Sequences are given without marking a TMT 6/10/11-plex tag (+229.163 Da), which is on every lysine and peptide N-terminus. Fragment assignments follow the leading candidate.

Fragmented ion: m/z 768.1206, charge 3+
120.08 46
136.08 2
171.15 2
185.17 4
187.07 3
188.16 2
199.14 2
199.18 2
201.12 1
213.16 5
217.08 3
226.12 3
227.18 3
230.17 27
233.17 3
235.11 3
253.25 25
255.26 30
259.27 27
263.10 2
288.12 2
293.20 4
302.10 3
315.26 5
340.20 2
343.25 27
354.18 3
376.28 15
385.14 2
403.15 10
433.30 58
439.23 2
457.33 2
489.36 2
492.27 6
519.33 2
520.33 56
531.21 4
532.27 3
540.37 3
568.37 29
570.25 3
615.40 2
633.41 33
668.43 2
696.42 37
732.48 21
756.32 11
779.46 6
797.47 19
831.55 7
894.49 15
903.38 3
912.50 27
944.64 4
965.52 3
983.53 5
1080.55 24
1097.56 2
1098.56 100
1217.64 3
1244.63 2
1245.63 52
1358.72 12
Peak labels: y1 +K (376.28), y2 +G (433.30), y3 +S (520.33), y4 +L (633.41), y5 +V (732.48), y6 +V (831.55), y7 +L (944.64), b1 +L (343.25), b3 +PQ (568.37), b4 +Q (696.42), b5 +T (797.47), b6 +D (912.50), b7 +A (983.53), b8 +D (1098.56), b9 +F (1245.63), b10 +I (1358.72), y4-H2O (615.40), b5-H2O (779.46), b6-H2O (894.49), b7-H2O (965.52), b8-H2O (1080.55), a1 (315.26), a3 (540.37), a4 (668.43), a9 (1217.64), internal VV-CO (171.15), internal LV-CO (185.17), internal DA (187.07), internal VV (199.14), internal IL-CO (199.18), internal LS (201.12), internal LV (213.16), internal TD (217.08), internal PQ (226.12), internal IL (227.18), internal DF-CO (235.11), internal DF (263.10), internal TDA (288.12), internal DAD (302.10), internal PQQ (354.18), internal TDAD (403.15), internal PQQTD (570.25), F immonium (120.08), intact tag (230.17)
Peptide call: LPQQTDADFILVVLSGK
ID confidence: very strong
Alternatives: none in contention
PTMs: only the fixed ones
Theoretical neutral mass: 2301.3350 Da
Intensity explained: 84%
Cleavages seen: 15 of 16
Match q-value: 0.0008
Neutral mass: 2301.340 Da
Specificity: one end was not made by the enzyme
Residues the ladder does not order: P2-Q3

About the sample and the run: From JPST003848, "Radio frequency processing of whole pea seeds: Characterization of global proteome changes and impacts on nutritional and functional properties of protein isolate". Taxonomy: Lathyrus oleraceus subsp. oleraceus. Sample details: material: seed protein isolate. The protease used was trypsin. Run on Q Exactive.